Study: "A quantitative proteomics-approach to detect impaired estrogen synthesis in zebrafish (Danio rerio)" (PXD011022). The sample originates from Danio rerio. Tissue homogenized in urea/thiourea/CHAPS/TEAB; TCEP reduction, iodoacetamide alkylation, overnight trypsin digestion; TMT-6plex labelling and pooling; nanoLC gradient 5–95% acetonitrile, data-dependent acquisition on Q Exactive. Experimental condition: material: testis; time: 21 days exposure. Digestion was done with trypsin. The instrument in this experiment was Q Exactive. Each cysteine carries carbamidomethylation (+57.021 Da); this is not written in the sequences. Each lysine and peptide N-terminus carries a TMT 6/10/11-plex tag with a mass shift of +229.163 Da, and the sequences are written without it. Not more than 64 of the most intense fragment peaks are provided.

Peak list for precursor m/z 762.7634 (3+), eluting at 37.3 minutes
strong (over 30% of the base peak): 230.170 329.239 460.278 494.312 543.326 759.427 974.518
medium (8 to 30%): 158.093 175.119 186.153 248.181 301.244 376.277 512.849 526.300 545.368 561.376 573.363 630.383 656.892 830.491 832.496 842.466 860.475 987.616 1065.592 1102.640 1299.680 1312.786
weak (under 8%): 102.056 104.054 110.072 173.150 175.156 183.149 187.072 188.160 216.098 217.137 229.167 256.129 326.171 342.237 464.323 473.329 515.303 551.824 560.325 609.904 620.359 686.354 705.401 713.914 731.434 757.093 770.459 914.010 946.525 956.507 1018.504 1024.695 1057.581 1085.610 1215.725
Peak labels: 175.119 (y1+ +R), 543.326 (y5+), 987.616 (y7+ +SK), 494.312 (y7++), 1102.640 (y8+ +D), 551.824 (y8++), 1215.725 (y9+ +I), 1312.786 (y10+ +P), 656.892 (y10++), 713.914 (y11++ +N), 914.010 (y15++), 329.239 (b1+ +V), 460.278 (b2+ +M), 573.363 (b3+ +L), 630.383 (b4+ +G), 759.427 (b5+ +E), 860.475 (b6+ +T), 974.518 (b7+ +N), 1299.680 (b10+ +PID), 158.093 (y1-NH3+), 526.300 (y5-NH3+), 1085.610 (y8-NH3+), 705.401 (y11-NH3++), 842.466 (b6-H2O+), 956.507 (b7-H2O+), 301.244 (a1+), 545.368 (a3+), 731.434 (a5+), 946.525 (a7+), 757.093 (p-NH3+++), 187.072 (GE internal), 216.098 (TN internal), 256.129 (PGT internal), 326.171 (PID internal), 560.325 (DSK internal), 770.459 (PIDSK internal), 102.056 (imm E), 104.054 (imm M), 230.170 (cleaved tag)
Candidate: VMLGETNPIDSKPGTIR, probability 0.99
Molecular formula: C94[13C]8H174N24[15N]2O30S
Calculated monoisotopic mass: 2285.2819 Da
Error: -5.9 ppm
Backbone bonds with an ion: 12 of 16
From protein: NME/NM23 nucleoside diphosphate kinase 2a isoform X1 (nme2a, A0A8M9QIK4)
Location: 115-131
Stretches of unproven order: S11-K12, P13-I16